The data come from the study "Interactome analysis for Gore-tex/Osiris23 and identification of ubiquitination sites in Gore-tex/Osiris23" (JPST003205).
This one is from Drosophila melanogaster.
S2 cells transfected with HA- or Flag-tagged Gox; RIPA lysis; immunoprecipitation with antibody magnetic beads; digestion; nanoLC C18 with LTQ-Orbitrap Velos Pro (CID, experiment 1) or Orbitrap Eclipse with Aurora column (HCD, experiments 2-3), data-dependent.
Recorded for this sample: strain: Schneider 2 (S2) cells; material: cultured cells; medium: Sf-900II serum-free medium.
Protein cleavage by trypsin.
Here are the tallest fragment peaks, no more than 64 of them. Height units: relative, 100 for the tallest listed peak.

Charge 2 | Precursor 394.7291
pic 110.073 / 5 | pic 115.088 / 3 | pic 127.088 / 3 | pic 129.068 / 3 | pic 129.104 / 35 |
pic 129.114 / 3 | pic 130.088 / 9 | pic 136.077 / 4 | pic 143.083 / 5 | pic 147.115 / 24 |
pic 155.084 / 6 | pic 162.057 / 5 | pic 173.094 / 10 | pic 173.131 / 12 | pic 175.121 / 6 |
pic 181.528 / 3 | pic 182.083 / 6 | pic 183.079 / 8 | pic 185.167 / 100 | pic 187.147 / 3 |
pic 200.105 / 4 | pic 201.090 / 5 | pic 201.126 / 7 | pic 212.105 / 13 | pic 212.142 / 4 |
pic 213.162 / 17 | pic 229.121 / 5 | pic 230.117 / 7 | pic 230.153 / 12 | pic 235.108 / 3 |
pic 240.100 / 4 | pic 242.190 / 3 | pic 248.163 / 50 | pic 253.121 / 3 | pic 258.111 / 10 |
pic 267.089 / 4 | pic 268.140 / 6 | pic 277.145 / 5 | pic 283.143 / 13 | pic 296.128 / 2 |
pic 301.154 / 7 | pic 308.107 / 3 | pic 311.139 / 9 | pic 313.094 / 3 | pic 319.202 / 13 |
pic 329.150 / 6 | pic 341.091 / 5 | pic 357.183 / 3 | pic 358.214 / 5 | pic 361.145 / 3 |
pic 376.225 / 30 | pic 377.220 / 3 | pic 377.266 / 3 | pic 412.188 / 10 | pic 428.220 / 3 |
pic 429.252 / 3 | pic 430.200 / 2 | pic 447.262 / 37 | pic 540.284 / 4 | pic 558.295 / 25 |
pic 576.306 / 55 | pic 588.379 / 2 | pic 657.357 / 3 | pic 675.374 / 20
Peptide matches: {"LVEAGATK": 0.99}
Modified residues: none
Mass error: -0.4 ppm
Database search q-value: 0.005
Peak labels:
int(AG)	129.068
y1-H2O	129.104
y1-NH3	130.088
y1	147.115
int(AT-H2O)	155.084
int(AT)	173.094
int(EA-H2O)	183.079
a2	185.167
int(AGA)	200.105
int(EA)	201.090
int(VE-CO)	201.126
int(GAT-H2O)	212.105
b2	213.162
int(VE)	229.121
int(GAT)	230.117
y2-H2O	230.153
int(EAG-H2O)	240.100
y2	248.163
int(EAG)	258.111
int(AGAT)	301.154
y3	319.202
int(EAGA)	329.150
int(VEAG)	357.183
y4-H2O	358.214
y4	376.225
y5-H2O	429.252
y5	447.262
y6-H2O	558.295
y6	576.306
y7	675.374